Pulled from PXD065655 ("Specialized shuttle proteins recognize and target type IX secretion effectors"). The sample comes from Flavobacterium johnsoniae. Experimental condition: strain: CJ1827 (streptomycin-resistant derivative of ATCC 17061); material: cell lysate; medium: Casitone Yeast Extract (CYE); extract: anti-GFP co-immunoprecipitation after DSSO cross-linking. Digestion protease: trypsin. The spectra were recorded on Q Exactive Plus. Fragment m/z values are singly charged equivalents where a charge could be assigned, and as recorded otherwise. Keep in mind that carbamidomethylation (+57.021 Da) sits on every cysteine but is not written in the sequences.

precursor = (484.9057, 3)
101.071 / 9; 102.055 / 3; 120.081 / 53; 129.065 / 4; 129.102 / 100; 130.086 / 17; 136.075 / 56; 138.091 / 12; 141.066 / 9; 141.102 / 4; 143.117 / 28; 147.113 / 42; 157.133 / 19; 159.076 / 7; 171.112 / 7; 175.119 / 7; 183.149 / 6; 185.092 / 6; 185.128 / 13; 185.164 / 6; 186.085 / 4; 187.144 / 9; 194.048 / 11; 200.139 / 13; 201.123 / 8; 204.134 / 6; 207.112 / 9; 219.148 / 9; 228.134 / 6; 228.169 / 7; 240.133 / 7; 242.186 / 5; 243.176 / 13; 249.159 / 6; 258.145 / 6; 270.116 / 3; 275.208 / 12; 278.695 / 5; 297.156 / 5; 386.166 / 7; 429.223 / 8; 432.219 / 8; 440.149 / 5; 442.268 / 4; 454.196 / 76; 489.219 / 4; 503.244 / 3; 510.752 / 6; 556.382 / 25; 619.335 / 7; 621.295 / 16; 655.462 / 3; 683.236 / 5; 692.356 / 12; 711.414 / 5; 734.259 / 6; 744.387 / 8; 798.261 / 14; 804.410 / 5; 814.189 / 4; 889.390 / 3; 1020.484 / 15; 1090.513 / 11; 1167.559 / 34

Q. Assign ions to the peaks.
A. y1 147.113, y2 275.208, y4²⁺ 243.176, y5 556.382, y5²⁺ 278.695, b3 440.149, b5 683.236, b6 798.261, y1-H2O 129.102, y1-NH3 130.086, b6-CH4SO 734.259, immonium E 102.055, immonium Y 136.075

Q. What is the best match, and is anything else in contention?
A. M[Oxidation]EYNEDVAPLKK
Match confidence: firm, 99%

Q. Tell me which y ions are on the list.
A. y1, y2, y4 and y5.

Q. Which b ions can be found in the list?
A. b3, b5 and b6.